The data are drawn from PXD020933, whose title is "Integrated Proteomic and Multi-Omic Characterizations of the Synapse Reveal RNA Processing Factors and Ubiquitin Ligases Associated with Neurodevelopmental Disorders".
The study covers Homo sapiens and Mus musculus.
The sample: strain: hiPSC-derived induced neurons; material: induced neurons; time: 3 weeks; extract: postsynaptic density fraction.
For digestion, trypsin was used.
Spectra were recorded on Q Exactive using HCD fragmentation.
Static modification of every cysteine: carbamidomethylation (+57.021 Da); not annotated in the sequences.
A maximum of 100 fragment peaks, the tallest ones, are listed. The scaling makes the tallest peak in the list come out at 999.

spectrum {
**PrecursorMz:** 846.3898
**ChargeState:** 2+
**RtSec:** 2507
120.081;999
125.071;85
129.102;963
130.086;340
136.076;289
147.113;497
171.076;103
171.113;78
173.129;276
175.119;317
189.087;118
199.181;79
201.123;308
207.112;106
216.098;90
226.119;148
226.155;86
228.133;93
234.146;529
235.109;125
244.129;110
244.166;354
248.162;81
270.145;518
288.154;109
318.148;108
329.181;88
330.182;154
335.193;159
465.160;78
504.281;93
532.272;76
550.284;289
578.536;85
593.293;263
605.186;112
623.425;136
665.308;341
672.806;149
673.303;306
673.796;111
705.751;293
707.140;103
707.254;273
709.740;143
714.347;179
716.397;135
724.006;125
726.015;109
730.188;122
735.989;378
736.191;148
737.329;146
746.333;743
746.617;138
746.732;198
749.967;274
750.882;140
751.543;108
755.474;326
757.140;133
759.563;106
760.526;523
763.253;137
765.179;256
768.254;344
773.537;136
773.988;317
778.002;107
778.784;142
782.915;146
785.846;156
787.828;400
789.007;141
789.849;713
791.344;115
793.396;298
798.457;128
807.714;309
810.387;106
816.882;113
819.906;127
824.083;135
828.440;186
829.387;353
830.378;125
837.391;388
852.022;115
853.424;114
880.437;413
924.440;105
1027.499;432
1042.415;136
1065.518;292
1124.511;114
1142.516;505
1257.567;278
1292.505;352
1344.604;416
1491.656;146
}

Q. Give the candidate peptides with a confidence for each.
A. ISFSDDFSKN(deam)GSATSK
Conf.: firm, 99%

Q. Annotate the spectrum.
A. 147.113 [y1]; 234.146 [y2]; 335.193 [y3]; 550.284 [y6]; 665.308 [y7]; 793.396 [y8]; 880.437 [y9]; 1027.499 [y10]; 1257.567 [y12]; 1344.604 [y13]; 672.806 [y13^2+]; 1491.656 [y14]; 746.333 [y14^2+]; 789.849 [y15^2+]; 201.123 [b2]; 1142.516 [b10]; 129.102 [y1-H2O]; 130.086 [y1-NH3]; 532.272 [y6-H2O]; 737.329 [y14-H2O^2+]; 330.182 [b3-H2O]; 1124.511 [b10-H2O]; 173.129 [a2]; 837.391 [prec-H2O^2+]; 216.098 [internal GSA]; 465.160 [internal FSDD]; 120.081 [F immonium]

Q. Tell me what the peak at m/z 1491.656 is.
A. That's y14 at m/z 1491.656, in other words the last 14 residues (FSDDFSKNGSATSK), charge 1+.

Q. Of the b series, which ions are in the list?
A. b2 and b10.

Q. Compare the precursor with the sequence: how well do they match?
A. The error is -2.1 ppm, given a calculated m/z of 846.3916.

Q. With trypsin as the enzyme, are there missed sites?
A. 1, located after K9.